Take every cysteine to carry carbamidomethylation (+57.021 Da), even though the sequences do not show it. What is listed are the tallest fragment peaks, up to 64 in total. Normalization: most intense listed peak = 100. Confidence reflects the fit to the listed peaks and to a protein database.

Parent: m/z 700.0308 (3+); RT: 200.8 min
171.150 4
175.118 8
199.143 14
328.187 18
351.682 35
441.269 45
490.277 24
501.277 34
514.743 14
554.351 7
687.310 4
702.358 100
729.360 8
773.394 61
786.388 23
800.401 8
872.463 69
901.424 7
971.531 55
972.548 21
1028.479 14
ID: EGVQCLIGNGVVVAPDALMR [probable, 90%]
Modifications: only the fixed ones; Theoretical neutral mass: 2097.0711 Da; Intensity explained: 69%; Bonds covered: 9 of 19; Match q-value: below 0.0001; Source protein: Adenylosuccinate synthetase (purA, Q88DD8); Organism: Pseudomonas putida; Precursor neutral mass: 2097.071 Da; Order taken from the database: E1-L6, G8-G10, P15-D16, A17-M19
What each peak is: {"internal VV-CO": 171.150, "y1": 175.118, "internal VV": 199.143, "y6^2": 351.682, "y4": 490.277, "b6": 687.310, "y6": 702.358, "y7": 773.394, "b7": 800.401, "y8": 872.463, "y9": 971.531, "b10": 1028.479}

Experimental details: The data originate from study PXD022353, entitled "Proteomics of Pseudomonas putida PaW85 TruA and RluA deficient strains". Organism(s): Pseudomonas putida KT2440. Proteolysis was carried out with trypsin. The data come from LTQ Orbitrap XL.